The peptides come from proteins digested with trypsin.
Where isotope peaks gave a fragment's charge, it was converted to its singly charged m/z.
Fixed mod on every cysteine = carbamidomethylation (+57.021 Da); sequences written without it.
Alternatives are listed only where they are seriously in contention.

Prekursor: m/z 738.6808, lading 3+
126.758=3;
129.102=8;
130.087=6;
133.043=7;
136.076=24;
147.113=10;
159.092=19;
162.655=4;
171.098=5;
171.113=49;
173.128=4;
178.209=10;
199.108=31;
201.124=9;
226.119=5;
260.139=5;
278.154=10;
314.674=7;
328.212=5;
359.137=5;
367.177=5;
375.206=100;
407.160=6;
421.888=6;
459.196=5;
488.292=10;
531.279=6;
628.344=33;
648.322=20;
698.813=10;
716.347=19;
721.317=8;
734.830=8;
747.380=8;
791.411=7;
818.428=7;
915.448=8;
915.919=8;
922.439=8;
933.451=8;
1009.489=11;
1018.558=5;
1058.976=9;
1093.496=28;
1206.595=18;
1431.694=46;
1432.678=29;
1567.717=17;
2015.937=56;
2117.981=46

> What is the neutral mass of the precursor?
2213.021 Da, calculated as (m/z − 1.00728) × 3.

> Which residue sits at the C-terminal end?
Lysine, i.e. K.

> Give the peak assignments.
{"y1-H2O": 129.102, "y1-NH3": 130.087, "immonium C(cam)": 133.043, "y1": 147.113, "immonium W": 159.092, "a2": 171.113, "b2": 199.108, "int. PQ": 226.119, "y2": 278.154, "b3-H2O": 367.177, "y3": 375.206, "y4": 488.292, "y5": 648.322, "b11++": 698.813, "y12++": 716.347, "y6": 747.380, "y7": 818.428, "y8-H2O": 915.448, "y8": 933.451, "y17++": 1058.976, "y9": 1093.496, "y12": 1431.694, "y16": 2015.937}

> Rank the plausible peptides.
{"PTWFNHPQICDAVCLPMK": 0.99}